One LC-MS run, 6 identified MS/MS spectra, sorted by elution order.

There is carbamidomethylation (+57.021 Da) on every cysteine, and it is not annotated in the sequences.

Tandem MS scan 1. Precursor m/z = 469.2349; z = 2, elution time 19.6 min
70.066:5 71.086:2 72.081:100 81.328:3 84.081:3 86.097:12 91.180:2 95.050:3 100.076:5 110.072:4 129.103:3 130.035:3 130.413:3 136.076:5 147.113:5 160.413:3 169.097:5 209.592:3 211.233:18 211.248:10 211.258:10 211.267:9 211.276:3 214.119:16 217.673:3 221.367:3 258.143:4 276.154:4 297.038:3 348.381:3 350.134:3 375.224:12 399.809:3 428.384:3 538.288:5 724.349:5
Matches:
#1 VNADYVEK (near certain)
Monoisotopic mass: 936.4553 Da; Bonds covered: 5 of 7
Annotation:
- 72.081: imm V
- 84.081: imm K-NH3
- 129.103: y1-H2O+
- 136.076: imm Y
- 147.113: y1+
- 214.119: b2+
- 258.143: y2-H2O+
- 276.154: y2+
- 350.134: internal ADY
- 375.224: y3+
- 538.288: y4+
- 724.349: y6+

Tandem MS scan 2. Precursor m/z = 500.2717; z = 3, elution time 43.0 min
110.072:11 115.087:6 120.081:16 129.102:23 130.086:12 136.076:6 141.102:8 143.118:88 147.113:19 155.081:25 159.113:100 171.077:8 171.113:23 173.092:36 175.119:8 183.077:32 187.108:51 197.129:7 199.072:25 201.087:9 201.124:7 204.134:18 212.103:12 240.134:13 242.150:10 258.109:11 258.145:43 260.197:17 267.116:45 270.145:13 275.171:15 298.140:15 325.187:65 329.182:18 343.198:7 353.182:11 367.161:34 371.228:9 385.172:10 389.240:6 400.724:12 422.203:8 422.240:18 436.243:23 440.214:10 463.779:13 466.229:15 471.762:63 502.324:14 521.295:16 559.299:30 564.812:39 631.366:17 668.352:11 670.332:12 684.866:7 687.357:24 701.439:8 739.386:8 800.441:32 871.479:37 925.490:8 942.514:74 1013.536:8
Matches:
#1 EAGISVAALQHFAGK (near certain)
Monoisotopic mass: 1497.7940 Da; Bonds covered: 13 of 14
Annotation:
- 110.072: imm H
- 120.081: imm F
- 129.102: y1-H2O+
- 130.086: y1-NH3+
- 143.118: internal GI-CO
- 147.113: y1+
- 171.113: internal GI
- 173.092: a2+
- 183.077: b2-H2O+
- 187.108: y2-NH3+
- 201.087: b2+
- 201.124: internal IS
- 204.134: y2+
- 242.150: internal LQ
- 258.109: b3+
- 258.145: y3-NH3+
- 275.171: y3+
- 329.182: internal AGIS
- 353.182: b4-H2O+
- 371.228: internal ISVA
- 400.724: y7++
- 422.240: y4+
- 436.243: y8++
- 440.214: b5-H2O+
- 471.762: y9++
- 521.295: y10++
- 559.299: y5+
- 564.812: y11++
- 670.332: y6-NH3+
- 687.357: y6+
- 800.441: y7+
- 871.479: y8+
- 925.490: y9-NH3+
- 942.514: y9+

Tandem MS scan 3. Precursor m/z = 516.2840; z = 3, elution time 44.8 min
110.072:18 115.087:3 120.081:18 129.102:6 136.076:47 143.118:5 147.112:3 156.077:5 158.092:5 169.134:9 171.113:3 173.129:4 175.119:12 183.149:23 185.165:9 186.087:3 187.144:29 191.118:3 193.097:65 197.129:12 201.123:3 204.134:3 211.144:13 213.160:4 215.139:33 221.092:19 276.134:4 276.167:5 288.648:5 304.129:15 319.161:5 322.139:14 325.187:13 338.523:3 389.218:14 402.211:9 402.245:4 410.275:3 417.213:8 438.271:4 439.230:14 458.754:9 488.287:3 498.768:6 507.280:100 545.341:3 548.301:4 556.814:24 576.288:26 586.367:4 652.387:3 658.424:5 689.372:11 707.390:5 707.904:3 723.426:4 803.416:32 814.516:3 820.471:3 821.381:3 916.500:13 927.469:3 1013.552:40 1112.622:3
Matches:
#1 GYTLVPLNLHYTR (near certain)
Monoisotopic mass: 1545.8304 Da; Bonds covered: 11 of 12
Annotation:
- 110.072: imm H
- 136.076: imm Y
- 158.092: y1-NH3+
- 169.134: internal VP-CO
- 175.119: y1+
- 183.149: internal PL-CO
- 185.165: internal LV-CO
- 187.144: internal TL-CO
- 193.097: a2+
- 197.129: internal VP
- 211.144: internal PL
- 213.160: internal LV
- 215.139: internal TL
- 221.092: b2+
- 276.167: y2+
- 288.648: y4++
- 304.129: b3-H2O+
- 322.139: b3+
- 325.187: internal PLN
- 402.211: y6++
- 417.213: b4-H2O+
- 438.271: internal PLNL
- 439.230: y3+
- 458.754: y7++
- 498.768: y8-NH3++
- 507.280: y8++
- 548.301: y9-NH3++
- 556.814: y9++
- 576.288: y4+
- 689.372: y5+
- 803.416: y6+
- 916.500: y7+
- 1013.552: y8+
- 1112.622: y9+

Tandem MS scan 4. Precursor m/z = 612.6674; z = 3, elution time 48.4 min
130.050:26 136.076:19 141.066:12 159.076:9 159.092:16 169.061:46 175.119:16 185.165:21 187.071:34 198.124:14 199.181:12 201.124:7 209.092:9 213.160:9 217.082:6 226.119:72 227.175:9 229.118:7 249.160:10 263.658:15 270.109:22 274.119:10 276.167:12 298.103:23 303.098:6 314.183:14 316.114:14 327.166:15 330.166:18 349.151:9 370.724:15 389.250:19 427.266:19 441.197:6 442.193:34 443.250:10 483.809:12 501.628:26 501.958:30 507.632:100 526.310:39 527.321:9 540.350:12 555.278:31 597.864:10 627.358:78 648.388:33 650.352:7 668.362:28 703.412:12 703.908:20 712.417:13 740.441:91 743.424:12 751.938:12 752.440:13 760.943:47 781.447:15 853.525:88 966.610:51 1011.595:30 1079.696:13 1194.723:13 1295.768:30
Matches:
#1 EGEPQTDIIILTHITR (near certain)
Monoisotopic mass: 1834.9789 Da; Bonds covered: 14 of 15
Annotation:
- 159.076: a2+
- 169.061: b2-H2O+
- 175.119: y1+
- 187.071: b2+
- 198.124: internal PQ-CO
- 199.181: internal II-CO
- 201.124: internal DI-CO
- 217.082: internal TD
- 226.119: internal PQ
- 227.175: internal II
- 229.118: internal DI
- 263.658: y4++
- 276.167: y2+
- 298.103: b3-H2O+
- 314.183: y5++
- 316.114: b3+
- 327.166: internal PQT
- 330.166: internal TDI
- 370.724: y6++
- 389.250: y3+
- 427.266: y7++
- 442.193: internal PQTD
- 443.250: internal TDII
- 483.809: y8++
- 507.632: y13+++
- 526.310: y4+
- 540.350: y9++
- 555.278: internal PQTDI
- 597.864: y10++
- 627.358: y5+
- 648.388: y11++
- 668.362: internal PQTDII
- 703.412: y12-H2O++
- 703.908: y12-NH3++
- 712.417: y12++
- 740.441: y6+
- 751.938: y13-H2O++
- 752.440: y13-H2O++ iso1
- 760.943: y13++
- 853.525: y7+
- 966.610: y8+
- 1079.696: y9+
- 1194.723: y10+
- 1295.768: y11+

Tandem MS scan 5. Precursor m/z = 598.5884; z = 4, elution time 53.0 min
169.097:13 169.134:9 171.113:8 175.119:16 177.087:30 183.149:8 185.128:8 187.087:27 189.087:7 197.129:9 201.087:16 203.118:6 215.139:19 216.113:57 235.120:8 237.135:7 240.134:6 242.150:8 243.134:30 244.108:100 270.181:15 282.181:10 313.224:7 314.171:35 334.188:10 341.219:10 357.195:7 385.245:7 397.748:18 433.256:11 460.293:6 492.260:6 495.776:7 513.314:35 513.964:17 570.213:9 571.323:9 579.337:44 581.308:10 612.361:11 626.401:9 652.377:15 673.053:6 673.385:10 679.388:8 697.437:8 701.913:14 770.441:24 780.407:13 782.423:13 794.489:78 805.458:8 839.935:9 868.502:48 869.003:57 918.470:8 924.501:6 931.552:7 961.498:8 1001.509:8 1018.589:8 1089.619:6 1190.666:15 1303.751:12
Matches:
#1 GWLEAVPVHVITASHPALPGLAR (near certain)
Monoisotopic mass: 2390.3223 Da; Bonds covered: 16 of 22
Annotation:
- 169.097: internal PA
- 169.134: internal VP-CO
- 171.113: internal AV
- 175.119: y1+
- 185.128: internal AL
- 197.129: internal VP
- 201.087: internal EA
- 215.139: internal IT
- 216.113: a2+
- 235.120: internal HP
- 237.135: internal VH
- 242.150: internal GLA
- 243.134: internal LE
- 244.108: b2+
- 282.181: internal PAL
- 314.171: internal LEA
- 334.188: internal PVH
- 357.195: b3+
- 385.245: internal VITA
- 397.748: y8++
- 433.256: internal VPVH
- 513.314: y5+
- 513.964: y15+++
- 579.337: y17+++
- 612.361: y18+++
- 626.401: y6+
- 652.377: y13++
- 697.437: y7+
- 701.913: y14++
- 770.441: y15++
- 794.489: y8+
- 868.502: y17++
- 869.003: y17++ iso1
- 931.552: y9+
- 1018.589: y10+
- 1089.619: y11+
- 1190.666: y12+
- 1303.751: y13+

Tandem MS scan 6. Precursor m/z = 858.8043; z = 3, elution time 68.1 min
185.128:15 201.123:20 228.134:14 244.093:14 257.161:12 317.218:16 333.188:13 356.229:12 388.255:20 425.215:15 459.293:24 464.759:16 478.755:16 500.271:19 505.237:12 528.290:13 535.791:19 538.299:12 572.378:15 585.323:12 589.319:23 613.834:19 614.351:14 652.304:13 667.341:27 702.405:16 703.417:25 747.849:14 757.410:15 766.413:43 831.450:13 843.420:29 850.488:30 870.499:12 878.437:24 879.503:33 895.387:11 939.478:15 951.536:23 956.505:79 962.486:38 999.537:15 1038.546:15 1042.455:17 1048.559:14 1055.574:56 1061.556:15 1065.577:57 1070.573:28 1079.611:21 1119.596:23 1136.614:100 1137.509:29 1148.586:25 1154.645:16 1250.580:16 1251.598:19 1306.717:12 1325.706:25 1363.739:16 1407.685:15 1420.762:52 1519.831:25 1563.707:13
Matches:
#1 SLADKVDNLVVGGGIANTFMLAAGLK (near certain)
Monoisotopic mass: 2573.3887 Da; Bonds covered: 18 of 25
Annotation:
- 185.128: internal LA
- 201.123: b2+
- 228.134: internal NL
- 317.218: y3+
- 388.255: y4+
- 459.293: y5+
- 478.755: b9++
- 528.290: b10++
- 572.378: y6+
- 614.351: b6+
- 703.417: y7+
- 843.420: b8+
- 850.488: y8+
- 939.478: b9-NH3+
- 951.536: y9+
- 956.505: b9+
- 1038.546: b10-NH3+
- 1048.559: y10-NH3+
- 1055.574: b10+
- 1065.577: y10+
- 1119.596: y11-NH3+
- 1136.614: y11+
- 1154.645: b11+
- 1306.717: y13+
- 1325.706: b14+
- 1363.739: y14+
- 1420.762: y15+
- 1519.831: y16+

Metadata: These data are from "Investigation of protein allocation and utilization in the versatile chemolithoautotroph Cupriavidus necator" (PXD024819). Source organism: Cupriavidus necator H16. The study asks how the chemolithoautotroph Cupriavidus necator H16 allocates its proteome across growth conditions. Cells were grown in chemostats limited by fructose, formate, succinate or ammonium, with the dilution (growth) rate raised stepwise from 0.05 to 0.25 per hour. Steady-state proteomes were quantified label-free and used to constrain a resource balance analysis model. Conditions of this sample: strain: H16 (DSM 428); genome: GCA_000009285.2; material: whole cells; setting: chemostat steady state; medium: minimal medium, ammonium limitation (fructose carbon source); dilution rate: 0.20 per hour. The proteins underwent trypsin digestion. Which instrument and fragmentation? Q Exactive HF and HCD.